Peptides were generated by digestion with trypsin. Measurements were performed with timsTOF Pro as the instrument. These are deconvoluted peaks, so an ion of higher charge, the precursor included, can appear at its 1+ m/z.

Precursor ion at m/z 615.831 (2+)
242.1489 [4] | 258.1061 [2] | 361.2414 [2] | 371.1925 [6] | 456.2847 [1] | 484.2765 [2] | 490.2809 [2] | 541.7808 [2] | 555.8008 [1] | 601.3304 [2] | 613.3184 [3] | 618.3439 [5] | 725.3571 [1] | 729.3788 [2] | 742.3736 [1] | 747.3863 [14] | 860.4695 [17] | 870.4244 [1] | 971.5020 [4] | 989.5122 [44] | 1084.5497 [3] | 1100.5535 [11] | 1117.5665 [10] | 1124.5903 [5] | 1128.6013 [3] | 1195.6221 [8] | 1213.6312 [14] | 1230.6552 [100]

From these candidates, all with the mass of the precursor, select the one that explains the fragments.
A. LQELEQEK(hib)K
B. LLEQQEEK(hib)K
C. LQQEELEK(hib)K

A
b and y ions with a match: 13 for A, 7 for B and 7 for C.

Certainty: fairly high
Labelled peaks:
1230.6552: p
989.5122: y_7
860.4695: y_6
747.3863: y_5
1100.5535: y_8-NH3
1117.5665: y_8
371.1925: b_3
618.3439: y_4
971.5020: y_7-H2O
242.1489: b_2
1084.5497: b_8
613.3184: b_5
729.3788: y_5-H2O
490.2809: y_3
361.2414: y_2
484.2765: b_4
258.1061: QE internal
870.4244: b_7